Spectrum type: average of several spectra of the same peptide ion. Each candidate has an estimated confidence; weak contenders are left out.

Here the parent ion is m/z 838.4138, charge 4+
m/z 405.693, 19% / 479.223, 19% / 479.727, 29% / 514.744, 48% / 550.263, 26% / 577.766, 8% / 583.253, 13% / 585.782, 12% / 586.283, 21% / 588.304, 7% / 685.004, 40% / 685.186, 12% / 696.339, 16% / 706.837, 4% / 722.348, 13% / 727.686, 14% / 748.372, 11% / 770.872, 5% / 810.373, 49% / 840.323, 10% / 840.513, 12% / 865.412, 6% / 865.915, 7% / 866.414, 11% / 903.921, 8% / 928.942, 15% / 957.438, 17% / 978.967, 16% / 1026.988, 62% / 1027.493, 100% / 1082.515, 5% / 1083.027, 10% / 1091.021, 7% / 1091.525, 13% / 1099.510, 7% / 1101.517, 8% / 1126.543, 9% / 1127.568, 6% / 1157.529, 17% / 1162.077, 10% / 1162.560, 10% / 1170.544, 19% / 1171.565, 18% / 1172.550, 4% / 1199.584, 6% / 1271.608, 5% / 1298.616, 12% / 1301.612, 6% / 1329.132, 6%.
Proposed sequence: HGYPQLNFAAAQPVQSTQQKPQHQMTGETK
Match confidence: probable
Lower-ranked matches: none found
Mods: none
Molecular formula: C145H224N44O46S
Share of listed intensity explained: 71%
Order not shown by the fragments: H1-Q5, P13-V14, Q15-T17, Q19-K30
Ions assigned: b7++ = 405.69; b8++ = 479.22; b9++ = 514.74; b10++ = 550.26; b5+ = 583.25; b11++ = 585.78; y18+++ = 685.00; b6+ = 696.34; y12++ = 706.84; y19+++ = 727.69; y13++ = 770.87; b7+ = 810.37; y16++ = 928.94; b8+ = 957.44; y18++ = 1026.99; y18++ isotope = 1027.49; b10-NH3+ = 1082.52; y19++ = 1091.02; y19++ isotope = 1091.53; b10+ = 1099.51; y20++ = 1126.54; y21++ = 1162.08; y21++ isotope = 1162.56; b11+ = 1170.54; b11+ isotope = 1171.57; b11+ 2nd isotope = 1172.55; b12+ = 1298.62

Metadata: Source species: Zea mays. The spectra were recorded with CID fragmentation.